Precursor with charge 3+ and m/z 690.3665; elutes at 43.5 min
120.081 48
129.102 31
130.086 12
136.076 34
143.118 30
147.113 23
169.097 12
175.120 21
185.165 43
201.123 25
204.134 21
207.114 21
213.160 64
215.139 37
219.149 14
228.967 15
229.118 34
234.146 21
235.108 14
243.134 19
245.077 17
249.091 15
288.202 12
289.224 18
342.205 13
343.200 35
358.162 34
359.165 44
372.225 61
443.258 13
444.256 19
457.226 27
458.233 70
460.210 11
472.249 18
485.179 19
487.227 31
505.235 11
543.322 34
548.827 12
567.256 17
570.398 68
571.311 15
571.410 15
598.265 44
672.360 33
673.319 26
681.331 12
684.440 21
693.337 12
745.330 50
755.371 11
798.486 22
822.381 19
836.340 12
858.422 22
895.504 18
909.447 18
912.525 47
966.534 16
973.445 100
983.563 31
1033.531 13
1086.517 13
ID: M(ox)AHEIFIDLANNNPALK(me)K
Estimated confidence: 75%
Other possibilities: MAH(ox)EIFIDLANNNPALK(me)K [10%]
The doubt is over which residue is modified.
Neutral mass: 2068.078 Da
Peaks accounted for under the best match: immonium F (120.081) | y1-H2O (129.102) | y1-NH3 (130.086) | y1 (147.113) | y2 (289.224) | int IDL (342.205) | b4 (485.179) | b8²⁺ (487.227) | y10²⁺ (548.827) | y5 (570.398) | b5 (598.265) | b6-CH4SO (681.331) | y6 (684.440) | b12²⁺ (693.337) | b6 (745.330) | y7 (798.486) | b7 (858.422) | y8-NH3 (895.504) | b8-CH4SO (909.447) | y8 (912.525) | y9-NH3 (966.534) | b8 (973.445) | y9 (983.563) | b9 (1086.517)

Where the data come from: Peptides were produced with trypsin as the protease. Spectra were acquired by HCD fragmentation; the instrument was Orbitrap Exploris 480.